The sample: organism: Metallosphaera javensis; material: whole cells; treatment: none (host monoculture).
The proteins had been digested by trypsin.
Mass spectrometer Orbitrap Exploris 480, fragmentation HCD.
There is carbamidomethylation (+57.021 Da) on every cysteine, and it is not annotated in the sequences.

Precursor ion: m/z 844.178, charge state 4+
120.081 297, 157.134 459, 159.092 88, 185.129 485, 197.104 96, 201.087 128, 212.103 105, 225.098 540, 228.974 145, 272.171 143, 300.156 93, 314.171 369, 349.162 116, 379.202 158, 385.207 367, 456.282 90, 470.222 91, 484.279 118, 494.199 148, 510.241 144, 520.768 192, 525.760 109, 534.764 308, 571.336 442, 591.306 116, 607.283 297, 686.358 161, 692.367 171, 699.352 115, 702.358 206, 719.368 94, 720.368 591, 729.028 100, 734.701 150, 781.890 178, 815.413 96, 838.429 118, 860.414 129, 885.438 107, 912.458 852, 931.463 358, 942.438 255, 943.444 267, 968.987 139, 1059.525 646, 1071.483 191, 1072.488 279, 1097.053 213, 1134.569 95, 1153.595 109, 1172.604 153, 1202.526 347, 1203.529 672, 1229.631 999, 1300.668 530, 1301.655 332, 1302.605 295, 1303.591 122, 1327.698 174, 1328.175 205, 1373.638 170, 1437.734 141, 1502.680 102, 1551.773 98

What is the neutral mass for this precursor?
3372.683 Da, from (m/z − 1.00728) × 4.

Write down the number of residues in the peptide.
29 residues long.

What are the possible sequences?
HSGPDLIPNHLSFFIFNHAGIFPEN(+0.98)LWPR 0.99

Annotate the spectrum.
y2: 272.171
y4: 571.336
y5: 686.358
y7: 912.458
y8: 1059.525
y9: 1172.604
y10: 1229.631
y11: 1300.668
y12: 1437.734
y12++: 719.368
y13: 1551.773
y18++: 1097.053
y19++: 1153.595
b2: 225.098
b5: 494.199
b6: 607.283
b7: 720.368
b9: 931.463
b10++: 534.764
b11++: 591.306
b14++: 781.890
b15++: 838.429
b17++: 968.987
b20+++: 734.701
b7-H2O: 702.358
b10-H2O++: 525.760
b13-H2O++: 699.352
a2: 197.104
int. PN: 212.103
int. PNH: 349.162
imm(F): 120.081
imm(W): 159.092

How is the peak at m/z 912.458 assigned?
The identity of the m/z 912.458 peak is y7: the last 7 residues (PENLWPR), charge 1+.

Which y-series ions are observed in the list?
y2, y4, y5, y7, y8, y9, y10, y11, y12, y13, y18 and y19.

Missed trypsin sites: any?
It has none.

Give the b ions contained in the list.
b2, b5, b6, b7, b9, b10, b11, b14, b15, b17 and b20.